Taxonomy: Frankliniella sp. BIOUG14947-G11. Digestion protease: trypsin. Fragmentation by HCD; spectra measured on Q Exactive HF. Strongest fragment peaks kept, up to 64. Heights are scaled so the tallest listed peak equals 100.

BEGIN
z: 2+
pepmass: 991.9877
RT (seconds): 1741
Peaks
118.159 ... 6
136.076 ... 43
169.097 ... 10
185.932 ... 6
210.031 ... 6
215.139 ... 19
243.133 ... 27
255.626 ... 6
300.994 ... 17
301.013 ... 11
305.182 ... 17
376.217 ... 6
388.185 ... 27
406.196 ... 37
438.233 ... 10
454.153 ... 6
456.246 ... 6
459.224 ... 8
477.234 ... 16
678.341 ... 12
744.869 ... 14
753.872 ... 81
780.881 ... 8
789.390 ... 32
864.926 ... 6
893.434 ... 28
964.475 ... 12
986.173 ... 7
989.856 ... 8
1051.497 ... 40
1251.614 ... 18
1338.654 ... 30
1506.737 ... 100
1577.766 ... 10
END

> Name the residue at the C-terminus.
Lysine (K).

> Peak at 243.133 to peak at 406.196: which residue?
With a residue mass of 163.063, tyrosine (Y) matches the gap of 163.063.

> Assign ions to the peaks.
305.18	y_3 +SAK
376.22	y_4 +A
678.34	y_7 +SQS
893.43	y_9 +SQ
964.48	y_10 +A
1051.50	y_11 +S
1251.61	y_12 +K(lac)
1338.65	y_13 +S
1506.74	y_15 +PA
753.87	y_15++
1577.77	y_16 +A
789.39	y_16++
243.13	b_2 +EL
406.20	b_3 +Y
477.23	b_4 +A
744.87	y_15-H2O++
780.88	y_16-NH3++
388.19	b_3-H2O
459.22	b_4-H2O
215.14	a_2
169.10	int(AP)
456.25	int(PASK(lac))
136.08	immonium Y

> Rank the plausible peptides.
ELYAPASK(lac)SASQSQSASAK (0.90)

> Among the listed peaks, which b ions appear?
b2, b3 and b4.

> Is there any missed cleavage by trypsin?
None were missed.

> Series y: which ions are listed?
y3, y4, y7, y9, y10, y11, y12, y13, y15 and y16.